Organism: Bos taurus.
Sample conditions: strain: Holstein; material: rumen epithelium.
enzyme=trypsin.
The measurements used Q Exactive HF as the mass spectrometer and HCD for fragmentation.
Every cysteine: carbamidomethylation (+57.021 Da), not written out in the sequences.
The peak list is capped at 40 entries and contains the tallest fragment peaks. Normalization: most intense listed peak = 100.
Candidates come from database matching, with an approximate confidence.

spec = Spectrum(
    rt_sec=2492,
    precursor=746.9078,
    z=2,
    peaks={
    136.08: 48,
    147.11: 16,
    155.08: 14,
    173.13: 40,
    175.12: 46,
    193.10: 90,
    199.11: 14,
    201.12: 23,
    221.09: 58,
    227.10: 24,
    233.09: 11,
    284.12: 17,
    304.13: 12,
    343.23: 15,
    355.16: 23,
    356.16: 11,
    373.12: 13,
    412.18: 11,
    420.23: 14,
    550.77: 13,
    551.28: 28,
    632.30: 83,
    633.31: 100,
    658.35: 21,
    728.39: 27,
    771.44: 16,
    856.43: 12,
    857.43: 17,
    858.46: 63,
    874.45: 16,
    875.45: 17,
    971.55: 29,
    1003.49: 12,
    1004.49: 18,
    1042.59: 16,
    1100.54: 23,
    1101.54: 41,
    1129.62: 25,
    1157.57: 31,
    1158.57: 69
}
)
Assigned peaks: [(136.08, "Y immonium"), (147.11, "y_1"), (173.13, "a_2"), (201.12, "b_2"), (343.23, "y_3"), (658.35, "y_6"), (771.44, "y_7"), (858.46, "y_8"), (971.55, "y_9"), (1042.59, "y_10"), (1129.62, "y_11")]
Hits:
#1 SLYSAISLSNNPVK (prob. 99%)
Modifications: none; Calculated monoisotopic mass: 1491.7933 Da; Precursor mass error: +5.2 ppm; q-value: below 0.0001; Source protein: Asporin (ASPN, Q3ZBN5); Position in protein: 332-345; Protein's organism: Bos taurus; Observed mass: 1491.801 Da; Order not fixed by the main ion series: S1-L2, S9-N11, P12-V13